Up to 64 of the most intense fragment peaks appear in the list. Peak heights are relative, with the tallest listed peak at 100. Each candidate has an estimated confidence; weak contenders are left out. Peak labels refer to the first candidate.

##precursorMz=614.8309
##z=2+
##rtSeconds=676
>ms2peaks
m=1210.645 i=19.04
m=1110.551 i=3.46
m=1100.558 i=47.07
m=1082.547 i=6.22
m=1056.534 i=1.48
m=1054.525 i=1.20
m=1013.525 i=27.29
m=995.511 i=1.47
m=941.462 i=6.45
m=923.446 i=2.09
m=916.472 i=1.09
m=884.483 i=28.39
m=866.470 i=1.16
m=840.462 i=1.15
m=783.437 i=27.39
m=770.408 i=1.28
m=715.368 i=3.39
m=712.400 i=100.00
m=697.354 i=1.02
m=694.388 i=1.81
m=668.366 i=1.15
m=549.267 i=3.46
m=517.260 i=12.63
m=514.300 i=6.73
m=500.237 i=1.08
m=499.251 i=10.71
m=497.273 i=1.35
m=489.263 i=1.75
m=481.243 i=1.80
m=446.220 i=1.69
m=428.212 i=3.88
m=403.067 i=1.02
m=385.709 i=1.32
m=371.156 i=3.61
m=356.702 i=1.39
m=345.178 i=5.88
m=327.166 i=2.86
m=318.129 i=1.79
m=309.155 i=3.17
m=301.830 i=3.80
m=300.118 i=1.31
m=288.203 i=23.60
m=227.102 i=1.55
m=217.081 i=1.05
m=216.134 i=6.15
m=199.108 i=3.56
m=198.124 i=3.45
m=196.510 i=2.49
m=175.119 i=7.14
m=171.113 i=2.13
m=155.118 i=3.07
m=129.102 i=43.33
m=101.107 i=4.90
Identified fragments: 175.119 y1 +R | 288.203 y2 +L | 514.300 y4 +PE | 712.400 y6 +PT | 356.702 y6²⁺ | 783.437 y7 +A | 884.483 y8 +T | 1013.525 y9 +E | 1100.558 y10 +S | 216.134 b2 +KS | 345.178 b3 +E | 446.220 b4 +T | 517.260 b5 +A | 715.368 b7 +PT | 941.462 b9 +PE | 497.273 y4-NH3 | 694.388 y6-H2O | 866.470 y8-H2O | 995.511 y9-H2O | 1082.547 y10-H2O | 198.124 b2-H2O | 199.108 b2-NH3 | 327.166 b3-H2O | 428.212 b4-H2O | 499.251 b5-H2O | 500.237 b5-NH3 | 697.354 b7-H2O | 923.446 b9-H2O | 101.107 a1 | 489.263 a5 | 217.081 internal SE | 227.102 internal PE | 300.118 internal SET-H2O | 318.129 internal SET
Ranked matches:
1. KSETAPTPELR (prob. 0.99)
PTMs: none
Share of listed intensity explained: 78%
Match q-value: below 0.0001
Protein: Uncharacterized protein (SMACR_01089, A0A8S8ZFK4)
Location: 265-275
Species: Sordaria macrospora
Measured neutral mass: 1227.647 Da
Residues the ladder does not order: P6-T7, P8-E9

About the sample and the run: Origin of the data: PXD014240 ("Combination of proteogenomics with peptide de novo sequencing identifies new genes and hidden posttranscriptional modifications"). The biological material was derived from Sordaria macrospora. Experimental condition: strain: R19027 (wild type); genotype: wild type; genome: PRJNA391581; material: mycelium; time: 7 days; medium: BMM liquid medium; method: trypsin digestion, pH 8. Digest: trypsin.